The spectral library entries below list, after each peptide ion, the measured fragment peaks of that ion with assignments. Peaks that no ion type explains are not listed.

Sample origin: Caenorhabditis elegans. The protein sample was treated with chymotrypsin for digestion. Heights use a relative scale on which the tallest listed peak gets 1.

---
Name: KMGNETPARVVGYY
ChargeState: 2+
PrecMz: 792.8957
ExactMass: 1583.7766
peaks:
  - mz: 136.0757
    intensity: 0.214
    ion: "imm(Y)"
  - mz: 182.0811
    intensity: 0.097
    ion: "y1"
  - mz: 242.1328
    intensity: 0.053
    ion: "b2-H2O"
  - mz: 244.0930
    intensity: 0.060
    ion: "NE internal"
  - mz: 260.1431
    intensity: 0.094
    ion: "b2"
  - mz: 345.1443
    intensity: 0.084
    ion: "y2"
  - mz: 414.1804
    intensity: 0.057
    ion: "b4-NH3"
  - mz: 493.2484
    intensity: 0.078
    ion: "b9^2+"
  - mz: 643.2856
    intensity: 0.059
    ion: "b6-H2O"
  - mz: 661.3019
    intensity: 0.068
    ion: "b6"
  - mz: 924.4963
    intensity: 0.714
    ion: "y8"
  - mz: 1025.5437
    intensity: 0.399
    ion: "y9"
  - mz: 1136.5725
    intensity: 0.086
    ion: "y10-H2O"
  - mz: 1154.5851
    intensity: 0.204
    ion: "y10"
  - mz: 1268.6276
    intensity: 0.217
    ion: "y11"
  - mz: 1308.6237
    intensity: 0.054
    ion: "y12-NH3"
  - mz: 1325.6523
    intensity: 1.000
    ion: "y12"
  - mz: 1456.6899
    intensity: 0.724
    ion: "y13"
Probability: 99%

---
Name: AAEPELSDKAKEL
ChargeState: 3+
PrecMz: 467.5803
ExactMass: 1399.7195
peaks:
  - mz: 132.1017
    intensity: 0.200
    ion: "y1"
  - mz: 143.0818
    intensity: 1.000
    ion: "b2"
  - mz: 243.1344
    intensity: 0.652
    ion: "y2-H2O"
  - mz: 389.2403
    intensity: 0.242
    ion: "y3"
  - mz: 402.1998
    intensity: 0.258
    ion: "SDKA internal"
  - mz: 588.3727
    intensity: 0.254
    ion: "y5"
  - mz: 772.4203
    intensity: 0.353
    ion: "y7-H2O"
  - mz: 790.4319
    intensity: 0.696
    ion: "y7"
  - mz: 903.5154
    intensity: 0.587
    ion: "y8"
  - mz: 1014.5483
    intensity: 0.281
    ion: "y9-H2O"
  - mz: 1032.5568
    intensity: 0.322
    ion: "y9"
  - mz: 1129.6113
    intensity: 0.772
    ion: "y10"
Probability: 99%

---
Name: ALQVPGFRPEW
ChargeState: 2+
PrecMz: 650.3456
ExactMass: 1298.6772
peaks:
  - mz: 120.0808
    intensity: 0.026
    ion: "imm(F)"
  - mz: 157.1334
    intensity: 0.085
    ion: "a2"
  - mz: 185.1284
    intensity: 0.131
    ion: "b2"
  - mz: 200.1391
    intensity: 0.068
    ion: "QV-CO internal"
  - mz: 205.0975
    intensity: 0.014
    ion: "y1"
  - mz: 227.1033
    intensity: 0.022
    ion: "PE internal"
  - mz: 228.1344
    intensity: 0.021
    ion: "QV internal"
  - mz: 242.1494
    intensity: 0.029
    ion: "LQ internal"
  - mz: 285.1921
    intensity: 0.025
    ion: "a3"
  - mz: 313.1871
    intensity: 0.292
    ion: "b3"
  - mz: 412.2551
    intensity: 0.020
    ion: "b4"
  - mz: 444.7229
    intensity: 0.045
    ion: "y7^2+"
  - mz: 458.2521
    intensity: 0.068
    ion: "PGFR internal"
  - mz: 587.2944
    intensity: 0.018
    ion: "y4"
  - mz: 684.3485
    intensity: 0.049
    ion: "PGFRPE internal"
  - mz: 791.3821
    intensity: 0.045
    ion: "y6"
  - mz: 871.4120
    intensity: 0.031
    ion: "y7-NH3"
  - mz: 888.4381
    intensity: 1.000
    ion: "y7"
  - mz: 987.5062
    intensity: 0.150
    ion: "y8"
  - mz: 1115.5641
    intensity: 0.019
    ion: "y9"
Probability: 99%